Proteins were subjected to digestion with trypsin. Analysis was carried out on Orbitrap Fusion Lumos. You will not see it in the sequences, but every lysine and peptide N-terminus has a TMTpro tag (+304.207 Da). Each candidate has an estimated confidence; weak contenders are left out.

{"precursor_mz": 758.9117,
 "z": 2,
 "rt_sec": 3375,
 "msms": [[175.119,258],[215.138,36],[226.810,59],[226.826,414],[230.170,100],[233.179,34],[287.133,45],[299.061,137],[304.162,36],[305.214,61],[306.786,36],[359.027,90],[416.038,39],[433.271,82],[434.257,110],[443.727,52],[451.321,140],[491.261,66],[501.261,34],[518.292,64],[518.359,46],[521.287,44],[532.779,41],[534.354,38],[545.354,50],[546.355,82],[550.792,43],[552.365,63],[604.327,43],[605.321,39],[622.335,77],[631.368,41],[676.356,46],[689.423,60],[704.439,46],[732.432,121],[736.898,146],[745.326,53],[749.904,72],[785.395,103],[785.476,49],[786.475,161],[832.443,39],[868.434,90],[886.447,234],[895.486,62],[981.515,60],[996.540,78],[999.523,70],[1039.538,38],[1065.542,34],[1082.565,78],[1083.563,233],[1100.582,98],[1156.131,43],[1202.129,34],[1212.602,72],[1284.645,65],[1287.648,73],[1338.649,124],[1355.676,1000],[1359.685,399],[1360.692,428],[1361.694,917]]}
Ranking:
* ESTYTITIER, almost certain, 99%
Modified residues: only the fixed ones
Calculated monoisotopic mass: 1515.8105 Da
Error: -1.1 ppm
Bonds covered: 9 of 9
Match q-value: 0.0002
Stretches of unproven order: none
Explained peaks: y1 at 175.119, y2 at 304.162, y4 at 518.292, y5 at 631.368, y6 at 732.432, y7 at 895.486, y8 at 996.540, y9 at 1083.563, b1 at 434.257, b2 at 521.287, b3 at 622.335, b4 at 785.395, b5 at 886.447, b6 at 999.523, b7 at 1100.582, y2-NH3 at 287.133, y4-NH3 at 501.261, y9-H2O at 1065.542, b3-H2O at 604.327, b5-H2O at 868.434, b6-H2O at 981.515, b7-H2O at 1082.565, prec-H2O++ at 749.904, whole tag at 305.214